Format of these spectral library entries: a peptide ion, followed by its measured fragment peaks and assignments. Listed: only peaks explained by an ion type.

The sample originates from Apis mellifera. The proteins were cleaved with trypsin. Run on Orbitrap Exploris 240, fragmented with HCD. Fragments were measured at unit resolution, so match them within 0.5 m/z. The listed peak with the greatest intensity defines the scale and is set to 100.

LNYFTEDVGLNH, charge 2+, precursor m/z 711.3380
Ion at 120.11, int. 21 (imm(F))
Ion at 136.15, int. 39 (imm(Y))
Ion at 156.17, int. 35 (y1)
Ion at 200.26, int. 13 (a2)
Ion at 211.16, int. 31 (b2-NH3)
Ion at 228.17, int. 100 (b2)
Ion at 252.20, int. 13 (y2-H2O)
Ion at 253.16, int. 17 (y2-NH3)
Ion at 270.24, int. 40 (y2)
Ion at 366.28, int. 4 (y3-NH3)
Ion at 383.27, int. 10 (y3)
Ion at 391.27, int. 16 (b3)
Ion at 423.30, int. 7 (y4-NH3)
Ion at 440.30, int. 34 (y4)
Ion at 441.33, int. 6 (y4 13C)
Ion at 522.33, int. 6 (y5-NH3)
Ion at 539.34, int. 20 (y5)
Ion at 540.34, int. 5 (y5 13C)
Ion at 637.32, int. 5 (y6-NH3)
Ion at 654.38, int. 10 (y6)
Ion at 765.43, int. 4 (y7-H2O)
Ion at 783.42, int. 9 (y7)
Ion at 784.42, int. 3 (y7 13C)
Ion at 867.38, int. 5 (y8-NH3)
Ion at 884.44, int. 19 (y8)
Ion at 885.48, int. 9 (y8 13C)
Ion at 1031.57, int. 11 (y9)
Ion at 1032.53, int. 6 (y9 13C)
Ion at 1194.70, int. 4 (y10)
Estimated confidence: secure

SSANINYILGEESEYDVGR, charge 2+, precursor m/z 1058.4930
Ion at 147.18, int. 18 (a2)
Ion at 157.13, int. 14 (b2-H2O or y1-H2O)
Ion at 175.18, int. 42 (y1 or b2)
Ion at 228.24, int. 47 (b3-H2O)
Ion at 232.25, int. 18 (y2)
Ion at 314.26, int. 12 (y3-NH3)
Ion at 331.29, int. 100 (y3)
Ion at 342.26, int. 21 (b4-H2O)
Ion at 360.24, int. 41 (b4)
Ion at 428.26, int. 21 (y4-H2O)
Ion at 445.26, int. 11 (a5)
Ion at 446.30, int. 15 (y4)
Ion at 456.24, int. 22 (b5-NH3)
Ion at 473.27, int. 29 (b5)
Ion at 474.23, int. 11 (b5 13C)
Ion at 570.28, int. 17 (b6-NH3)
Ion at 609.26, int. 14 (y5)
Ion at 733.34, int. 13 (b7-NH3)
Ion at 750.41, int. 13 (b7)
Ion at 825.42, int. 22 (y7)
Ion at 826.37, int. 10 (y7 13C)
Ion at 954.45, int. 21 (y8)
Ion at 955.47, int. 14 (y8 13C)
Ion at 1140.53, int. 81 (y10)
Ion at 1141.54, int. 52 (y10 13C)
Ion at 1253.62, int. 86 (y11)
Ion at 1254.68, int. 58 (y11 13C)
Ion at 1366.78, int. 36 (y12)
Ion at 1367.81, int. 31 (y12 13C)
Ion at 1529.79, int. 17 (y13)
Ion at 1643.88, int. 25 (y14)
Ion at 1644.89, int. 31 (y14 13C)
Estimated confidence: secure